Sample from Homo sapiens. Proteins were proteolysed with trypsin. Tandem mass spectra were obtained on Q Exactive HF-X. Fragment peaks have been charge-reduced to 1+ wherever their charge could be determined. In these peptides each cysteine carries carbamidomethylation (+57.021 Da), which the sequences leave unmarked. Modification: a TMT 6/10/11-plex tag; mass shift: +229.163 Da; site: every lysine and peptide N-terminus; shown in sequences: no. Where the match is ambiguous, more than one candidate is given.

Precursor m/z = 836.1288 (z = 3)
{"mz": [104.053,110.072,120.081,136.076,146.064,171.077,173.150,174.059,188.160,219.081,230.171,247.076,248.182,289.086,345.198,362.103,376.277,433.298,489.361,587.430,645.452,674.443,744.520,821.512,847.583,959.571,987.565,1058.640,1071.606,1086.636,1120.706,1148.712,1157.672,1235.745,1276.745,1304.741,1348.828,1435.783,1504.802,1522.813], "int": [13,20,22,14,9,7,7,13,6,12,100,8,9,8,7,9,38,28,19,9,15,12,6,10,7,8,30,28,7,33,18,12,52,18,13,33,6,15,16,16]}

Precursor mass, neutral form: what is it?
Mass (neutral) 2505.365 Da, computed as (m/z − 1.00728) × 3.

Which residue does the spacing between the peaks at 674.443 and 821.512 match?
The observed gap, 147.069, agrees with the residue mass of phenylalanine (F), 147.068.

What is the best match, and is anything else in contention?
DGKNNVAFMSYFLQGK (0.99)

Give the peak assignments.
230.171  whole tag
1157.672  b7
376.277  y1
1086.636  b6
1304.741  b8
987.565  b5
433.298  y2
1058.640  a6
120.081  imm. F
1522.813  b10
1504.802  b10-H2O
1435.783  b9
136.076  imm. Y
104.053  imm. M
1276.745  a8
674.443  y4
219.081  int(MS)
821.512  y5
959.571  a5
1071.606  y7
345.198  b1

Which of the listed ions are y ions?
y1, y2, y4, y5 and y7.